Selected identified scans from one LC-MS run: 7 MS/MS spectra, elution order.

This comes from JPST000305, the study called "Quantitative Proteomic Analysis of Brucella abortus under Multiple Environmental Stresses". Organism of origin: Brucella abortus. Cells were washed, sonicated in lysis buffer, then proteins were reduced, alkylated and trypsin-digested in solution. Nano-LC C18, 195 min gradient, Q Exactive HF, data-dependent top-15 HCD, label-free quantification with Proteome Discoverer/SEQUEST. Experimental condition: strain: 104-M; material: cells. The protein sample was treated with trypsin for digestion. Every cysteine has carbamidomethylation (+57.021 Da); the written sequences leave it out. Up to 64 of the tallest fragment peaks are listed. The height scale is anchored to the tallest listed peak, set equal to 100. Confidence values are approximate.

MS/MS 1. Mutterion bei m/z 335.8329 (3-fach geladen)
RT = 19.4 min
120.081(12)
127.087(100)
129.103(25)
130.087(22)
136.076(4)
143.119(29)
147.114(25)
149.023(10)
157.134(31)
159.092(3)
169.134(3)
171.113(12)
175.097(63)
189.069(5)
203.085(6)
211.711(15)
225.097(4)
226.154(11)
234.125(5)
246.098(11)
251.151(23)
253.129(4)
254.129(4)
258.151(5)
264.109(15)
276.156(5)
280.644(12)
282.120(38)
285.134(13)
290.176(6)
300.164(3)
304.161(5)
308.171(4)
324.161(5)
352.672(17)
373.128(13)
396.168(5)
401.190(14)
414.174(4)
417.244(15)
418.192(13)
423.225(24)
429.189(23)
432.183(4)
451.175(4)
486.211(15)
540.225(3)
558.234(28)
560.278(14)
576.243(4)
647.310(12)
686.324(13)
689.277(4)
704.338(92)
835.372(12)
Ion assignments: y6 704.338 | internal GSH 282.120 | a2 143.119 | y1-H2O 129.103 | y1 147.114 | y3 423.225 | internal GSHF 429.189 | y1-NH3 130.087 | y6++ 352.672 | internal GSH-H2O 264.109 | y4 560.278 | y7++ 418.192 | y6-H2O 686.324 | y5 647.310 | b2 171.113 | y7 835.372 | imm(F) 120.081 | y4++ 280.644 | internal HFE-H2O 396.168 | y5++ 324.161 | y2 276.156 | internal HFE 414.174
Likeliest peptide: VAMGSHFEK
P(correct): 0.99

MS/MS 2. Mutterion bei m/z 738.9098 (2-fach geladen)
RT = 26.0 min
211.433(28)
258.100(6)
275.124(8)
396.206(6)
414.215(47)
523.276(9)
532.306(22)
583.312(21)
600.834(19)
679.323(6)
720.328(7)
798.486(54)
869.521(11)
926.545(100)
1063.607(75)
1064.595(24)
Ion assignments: y9 926.545 | y10 1063.607 | y7 798.486 | b3 414.215 | y10++ 532.306 | y11++ 600.834 | y8 869.521 | internal HH 275.124 | b3-H2O 396.206
Likeliest peptide: LYHHGAPVVLSQR
P(correct): 0.90

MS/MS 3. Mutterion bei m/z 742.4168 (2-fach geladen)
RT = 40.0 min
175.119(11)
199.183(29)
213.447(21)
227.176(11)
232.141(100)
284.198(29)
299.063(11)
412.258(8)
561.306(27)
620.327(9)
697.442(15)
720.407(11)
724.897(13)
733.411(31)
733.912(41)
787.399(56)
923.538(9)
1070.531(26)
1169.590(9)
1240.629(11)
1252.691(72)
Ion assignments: y2 232.141 | b12 1252.691 | y7 787.399 | p-NH3++ 733.912 | p-H2O++ 733.411 | b3 284.198 | a2 199.183 | y5 561.306 | y10-NH3 1070.531 | b7 697.442 | b2 227.176 | y1 175.119 | y12-NH3 1240.629 | b9 923.538 | y12-H2O++ 620.327
Likeliest peptide: LLGLSGRPETVEGR
P(correct): 0.90

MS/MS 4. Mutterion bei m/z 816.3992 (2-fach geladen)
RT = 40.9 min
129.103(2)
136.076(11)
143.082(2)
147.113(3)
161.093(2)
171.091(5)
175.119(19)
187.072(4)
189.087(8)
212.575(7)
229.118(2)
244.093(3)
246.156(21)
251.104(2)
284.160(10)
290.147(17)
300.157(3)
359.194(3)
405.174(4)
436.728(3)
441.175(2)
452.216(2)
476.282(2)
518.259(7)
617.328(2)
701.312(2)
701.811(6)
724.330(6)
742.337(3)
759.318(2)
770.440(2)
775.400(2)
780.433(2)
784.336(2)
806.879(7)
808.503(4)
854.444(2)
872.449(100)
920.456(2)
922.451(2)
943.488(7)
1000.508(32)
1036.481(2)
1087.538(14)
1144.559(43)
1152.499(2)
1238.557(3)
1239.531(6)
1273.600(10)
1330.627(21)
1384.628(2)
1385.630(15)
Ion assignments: y8 872.449 | y12 1144.559 | y10 1000.508 | y14 1330.627 | y1 175.119 | y2 290.147 | y11 1087.538 | b3-H2O 284.160 | y13 1273.600 | b2 189.087 | y9 943.488 | y4 518.259 | y3 405.174 | internal GE 187.072 | b4 359.194 | y8++ 436.728 | b9-H2O 742.337 | internal GEG 244.093 | internal LGE 300.157 | y5 617.328 | y8-H2O 854.444 | y7 775.400 | a2 161.093 | internal LD 229.118
Likeliest peptide: STLGEGSGAPGTVLDDR
P(correct): 0.99

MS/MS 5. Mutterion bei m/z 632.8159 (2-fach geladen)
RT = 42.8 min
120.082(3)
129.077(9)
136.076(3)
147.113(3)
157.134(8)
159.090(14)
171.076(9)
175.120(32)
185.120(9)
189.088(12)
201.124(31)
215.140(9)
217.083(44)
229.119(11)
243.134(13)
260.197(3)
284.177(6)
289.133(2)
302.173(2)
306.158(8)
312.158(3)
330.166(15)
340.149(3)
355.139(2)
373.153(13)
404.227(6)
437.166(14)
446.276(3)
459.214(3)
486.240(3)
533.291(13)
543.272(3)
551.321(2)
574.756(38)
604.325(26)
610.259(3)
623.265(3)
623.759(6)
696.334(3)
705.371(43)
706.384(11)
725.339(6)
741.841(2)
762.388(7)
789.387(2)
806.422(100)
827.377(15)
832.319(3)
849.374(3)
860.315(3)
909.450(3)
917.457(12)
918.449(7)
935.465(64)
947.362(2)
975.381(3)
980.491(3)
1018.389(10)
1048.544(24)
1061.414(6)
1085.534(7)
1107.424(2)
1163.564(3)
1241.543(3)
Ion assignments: y7 806.422 | y8 935.465 | b2 217.083 | y6 705.371 | y1 175.120 | internal DL-CO 201.124 | y5 604.325 | y9 1048.544 | b3 330.166 | y4 533.291 | internal LE 243.134 | y8-H2O 917.457 | a2 189.088 | internal DL 229.119 | internal LE-CO 215.140 | y2 306.158 | y8-NH3 918.449 | b4 459.214 | b3-H2O 312.158 | y10 1163.564 | y7-NH3 789.387 | a3 302.173 | y2-NH3 289.133
Likeliest peptide: TDLETTANIMR
P(correct): 0.99

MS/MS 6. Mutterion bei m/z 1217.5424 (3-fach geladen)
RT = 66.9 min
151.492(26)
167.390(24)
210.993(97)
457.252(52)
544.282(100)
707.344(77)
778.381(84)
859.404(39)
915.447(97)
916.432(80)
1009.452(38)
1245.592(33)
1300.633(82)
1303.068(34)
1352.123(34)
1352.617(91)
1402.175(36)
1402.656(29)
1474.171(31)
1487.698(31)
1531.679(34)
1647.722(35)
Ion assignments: y5 544.282 | y8 915.447 | y25++ isotope 1352.617 | y7 778.381 | y13 1300.633 | y17++ 916.432 | y6 707.344 | y4 457.252 | y16++ 859.404 | y18++ 1009.452 | y25++ 1352.123
Likeliest peptide: SEAGNMDGSVVDAEGTLWNACWGGSAIHAYSPQGR
P(correct): 0.90

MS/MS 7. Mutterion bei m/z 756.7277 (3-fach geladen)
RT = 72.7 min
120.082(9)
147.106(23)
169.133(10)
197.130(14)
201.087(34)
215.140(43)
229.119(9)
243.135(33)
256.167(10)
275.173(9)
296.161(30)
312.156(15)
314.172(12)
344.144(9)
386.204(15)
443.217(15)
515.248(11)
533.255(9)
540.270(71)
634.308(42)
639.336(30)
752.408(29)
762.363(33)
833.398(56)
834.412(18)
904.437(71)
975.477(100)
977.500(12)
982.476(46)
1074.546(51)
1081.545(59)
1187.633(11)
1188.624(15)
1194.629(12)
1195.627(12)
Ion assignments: y9 975.477 | y8 904.437 | b5 540.270 | b10 1081.545 | y7 833.398 | y10 1074.546 | b9 982.476 | a2 215.140 | y5 634.308 | internal AE 201.087 | b2 243.135 | y6 762.363 | b3-H2O 296.161 | b6 639.336 | internal PVD 312.156 | y3-H2O 386.204 | b4 443.217 | internal PV 197.130 | b11 isotope 1195.627 | b11 1194.629 | b3 314.172 | y11 1187.633 | y4-H2O 515.248 | internal PV-CO 169.133 | y2 275.173 | internal DL 229.119 | y4 533.255 | internal DLD 344.144
Likeliest peptide: ELAEPVDLDVLVAAAQTEEQK
P(correct): 0.99